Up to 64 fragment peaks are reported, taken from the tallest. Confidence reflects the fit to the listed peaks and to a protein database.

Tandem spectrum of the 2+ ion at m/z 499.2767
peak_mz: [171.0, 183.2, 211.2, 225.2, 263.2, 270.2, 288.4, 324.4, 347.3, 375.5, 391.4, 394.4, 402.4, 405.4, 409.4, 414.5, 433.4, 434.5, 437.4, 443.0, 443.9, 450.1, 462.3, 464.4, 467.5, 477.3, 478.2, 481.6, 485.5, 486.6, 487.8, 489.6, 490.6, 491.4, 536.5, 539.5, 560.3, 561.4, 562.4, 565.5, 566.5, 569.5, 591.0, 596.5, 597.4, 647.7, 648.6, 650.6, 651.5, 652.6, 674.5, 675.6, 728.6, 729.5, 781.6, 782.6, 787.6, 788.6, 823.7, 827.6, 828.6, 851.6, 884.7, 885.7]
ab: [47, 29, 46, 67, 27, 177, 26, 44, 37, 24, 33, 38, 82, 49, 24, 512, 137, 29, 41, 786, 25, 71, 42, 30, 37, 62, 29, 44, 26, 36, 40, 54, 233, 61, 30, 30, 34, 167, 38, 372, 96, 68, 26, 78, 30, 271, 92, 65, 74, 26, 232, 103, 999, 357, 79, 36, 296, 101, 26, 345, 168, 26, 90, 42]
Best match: GLVYYNLR
Probability correct: 0.99
PTMs: none; Molecular formula: C47H72N12O12; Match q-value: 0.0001; Neutral mass: 996.539 Da; Stretches of unproven order: G1-L2
Fragment assignments: 270.2 -> b3 | 288.4 -> y2 | 402.4 -> y3 | 414.5 -> y6(2+) | 433.4 -> b4 | 434.5 -> b4 M+1 | 490.6 -> parent-H2O(2+) | 565.5 -> y4 | 566.5 -> y4 M+1 | 596.5 -> b5 | 597.4 -> b5 M+1 | 728.6 -> y5 | 729.5 -> y5 M+1 | 823.7 -> b7 | 827.6 -> y6 | 828.6 -> y6 M+1

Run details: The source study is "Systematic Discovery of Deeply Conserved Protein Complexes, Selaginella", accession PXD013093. The origin of the sample is Selaginella moellendorffii. Recorded for this sample: run type: fraction series; material: green tissue; extract: native protein extract, size exclusion chromatography; fraction: SEC fraction 26. The protease here was trypsin. MS instrument: Orbitrap Fusion Lumos. Fragment m/z values are accurate only to about 0.5.